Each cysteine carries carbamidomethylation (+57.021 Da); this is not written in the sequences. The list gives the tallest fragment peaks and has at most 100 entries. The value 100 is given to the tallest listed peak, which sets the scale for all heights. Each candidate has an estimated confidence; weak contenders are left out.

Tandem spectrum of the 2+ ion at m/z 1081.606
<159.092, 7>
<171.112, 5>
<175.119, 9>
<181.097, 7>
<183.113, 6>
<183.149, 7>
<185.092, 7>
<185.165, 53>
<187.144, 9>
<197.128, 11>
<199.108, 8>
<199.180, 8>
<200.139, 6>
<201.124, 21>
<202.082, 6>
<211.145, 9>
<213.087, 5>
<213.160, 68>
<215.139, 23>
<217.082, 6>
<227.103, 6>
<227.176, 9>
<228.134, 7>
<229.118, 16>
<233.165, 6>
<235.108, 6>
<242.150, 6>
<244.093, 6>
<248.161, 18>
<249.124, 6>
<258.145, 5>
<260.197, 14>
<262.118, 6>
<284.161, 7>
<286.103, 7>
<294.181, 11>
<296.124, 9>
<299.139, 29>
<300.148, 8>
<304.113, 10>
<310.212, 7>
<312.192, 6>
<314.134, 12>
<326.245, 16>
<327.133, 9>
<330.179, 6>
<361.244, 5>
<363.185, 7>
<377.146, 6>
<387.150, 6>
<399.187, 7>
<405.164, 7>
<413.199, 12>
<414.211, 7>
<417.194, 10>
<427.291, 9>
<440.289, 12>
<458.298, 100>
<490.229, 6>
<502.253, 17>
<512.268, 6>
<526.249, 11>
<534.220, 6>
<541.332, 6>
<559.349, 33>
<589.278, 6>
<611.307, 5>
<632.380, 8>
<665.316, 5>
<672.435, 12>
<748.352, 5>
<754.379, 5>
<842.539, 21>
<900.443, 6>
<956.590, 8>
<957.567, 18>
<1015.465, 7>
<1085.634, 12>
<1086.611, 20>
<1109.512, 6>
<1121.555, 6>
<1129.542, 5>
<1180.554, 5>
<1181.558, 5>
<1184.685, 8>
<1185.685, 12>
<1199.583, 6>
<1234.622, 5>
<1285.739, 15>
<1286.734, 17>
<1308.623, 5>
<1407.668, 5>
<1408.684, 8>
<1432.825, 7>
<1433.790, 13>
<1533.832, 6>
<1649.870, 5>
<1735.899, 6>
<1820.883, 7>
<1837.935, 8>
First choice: VILTSDTFTVENGLLTPTLK
Match confidence: very strong
Elemental formula: C98H164N22O32 | Backbone bonds with an ion: 15 of 19 | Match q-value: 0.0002 | Protein match: Long-chain-fatty-acid--CoA ligase (acs-5, Q9XWD1) | Position in protein: 644-663 | Organism: Caenorhabditis elegans | Observed mass: 2161.197 Da
Peak assignments: a2 185.165, b2 213.160, y2 260.197, internal TSD-H2O 286.103, internal LTP-H2O 294.181, internal TSD 304.113, internal LTP 312.192, b3 326.245, y3 361.244, internal TSDT 405.164, b4 427.291, y4-H2O 440.289, y4 458.298, y5-H2O 541.332, y5 559.349, y6 672.435, y8 842.539, y9 956.590, y10 1085.634, y11 1184.685, y12 1285.739, y12 iso1 1286.734, y13 1432.825, y14 1533.832, y16 1735.899

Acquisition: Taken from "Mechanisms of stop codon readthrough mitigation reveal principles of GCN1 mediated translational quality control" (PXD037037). Organisms in this study: Caenorhabditis elegans and Homo sapiens. Protease used: trypsin. Acquisition: HCD on Q Exactive HF.